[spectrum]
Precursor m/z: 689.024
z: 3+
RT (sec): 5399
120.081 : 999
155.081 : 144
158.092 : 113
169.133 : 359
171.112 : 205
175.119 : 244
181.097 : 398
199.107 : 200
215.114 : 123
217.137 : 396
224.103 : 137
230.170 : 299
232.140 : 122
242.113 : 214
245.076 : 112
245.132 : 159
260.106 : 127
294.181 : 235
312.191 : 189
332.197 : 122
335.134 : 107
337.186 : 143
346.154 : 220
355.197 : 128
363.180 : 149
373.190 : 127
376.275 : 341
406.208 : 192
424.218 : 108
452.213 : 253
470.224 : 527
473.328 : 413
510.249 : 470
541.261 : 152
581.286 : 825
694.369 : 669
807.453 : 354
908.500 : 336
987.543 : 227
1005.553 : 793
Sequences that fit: {"IMQPGSLDAFPTLLAFMGR": "99%"}
Modifications: none
Chemical formula: C94H149N23O25S2
Matched intensity: 80%
Source protein: glutathione transferase (B3VDE4)
Protein positions: 168-186
Neutral mass: 2064.050 Da
Matched peaks: 175.119: y1+ | 232.140: y2+ | 363.180: y3+ | 510.249: y4+ | 581.286: y5+ | 694.369: y6+ | 807.453: y7+ | 908.500: y8+ | 1005.553: y9+ | 245.132: b2+ | 373.190: b3+ | 158.092: y1-NH3+ | 215.114: y2-NH3+ | 346.154: y3-NH3+ | 987.543: y9-H2O+ | 217.137: a2+ | 155.081: int. PG | 171.112: int. PT-CO | 181.097: int. PT-H2O | 199.107: int. PT | 224.103: int. PGS-H2O | 242.113: int. PGS | 260.106: int. MQ | 294.181: int. PTL-H2O | 312.191: int. PTL | 332.197: int. LAF | 355.197: int. PGSL | 470.224: int. PGSLD | 541.261: int. PGSLDA | 120.081: imm(F)

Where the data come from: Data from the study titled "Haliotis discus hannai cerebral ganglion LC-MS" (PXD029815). The sample was taken from Haliotis discus hannai. Conditions of this sample: run type: fraction series; material: cerebral ganglion; time of day: 00:00 (group D) and 12:00 (group L) mixed in TMT set. Proteolytic enzyme: trypsin. The measurements used LTQ FT as the mass spectrometer and HCD for fragmentation.